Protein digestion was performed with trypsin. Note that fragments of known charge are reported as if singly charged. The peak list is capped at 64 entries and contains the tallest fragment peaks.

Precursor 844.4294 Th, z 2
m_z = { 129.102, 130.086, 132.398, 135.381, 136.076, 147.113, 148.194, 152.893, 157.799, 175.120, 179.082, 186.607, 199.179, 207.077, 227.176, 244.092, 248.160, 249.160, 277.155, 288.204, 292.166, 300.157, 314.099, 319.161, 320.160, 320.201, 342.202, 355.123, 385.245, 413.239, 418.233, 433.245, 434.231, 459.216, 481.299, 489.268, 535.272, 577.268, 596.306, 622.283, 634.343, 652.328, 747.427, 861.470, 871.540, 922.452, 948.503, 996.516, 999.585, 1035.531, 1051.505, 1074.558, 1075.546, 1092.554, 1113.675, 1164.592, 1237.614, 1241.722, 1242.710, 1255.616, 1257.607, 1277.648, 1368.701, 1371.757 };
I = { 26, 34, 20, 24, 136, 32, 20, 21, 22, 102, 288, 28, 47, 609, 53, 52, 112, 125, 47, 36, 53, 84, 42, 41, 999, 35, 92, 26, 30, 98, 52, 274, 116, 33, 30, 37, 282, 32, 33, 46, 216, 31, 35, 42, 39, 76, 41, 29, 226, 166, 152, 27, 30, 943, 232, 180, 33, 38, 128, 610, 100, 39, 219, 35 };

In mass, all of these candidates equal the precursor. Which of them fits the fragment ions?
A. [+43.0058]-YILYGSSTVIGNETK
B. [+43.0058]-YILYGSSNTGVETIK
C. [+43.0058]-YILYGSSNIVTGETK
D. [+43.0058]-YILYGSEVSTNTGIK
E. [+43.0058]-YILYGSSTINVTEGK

[+43.0058]-YILYGSSNIVTGETK, candidate C.

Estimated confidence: good
Fragment ions: y1-H2O+ 129.102, y1-NH3+ 130.086, imm Y 136.076, y1+ 147.113, a1+ 179.082, internal-IL-CO 199.179, b1+ 207.077, internal-IL 227.176, y2+ 248.160, internal-LY-CO 249.160, internal-LY 277.155, a2+ 292.166, b2+ 320.160, b3+ 433.245, y5+ 535.272, b4+ 596.306, y6+ 634.343, y7+ 747.427, y8+ 861.470, y9+ 948.503, y10+ 1035.531, y11+ 1092.554, b11-NH3+ 1237.614, y12+ 1255.616, y13+ 1368.701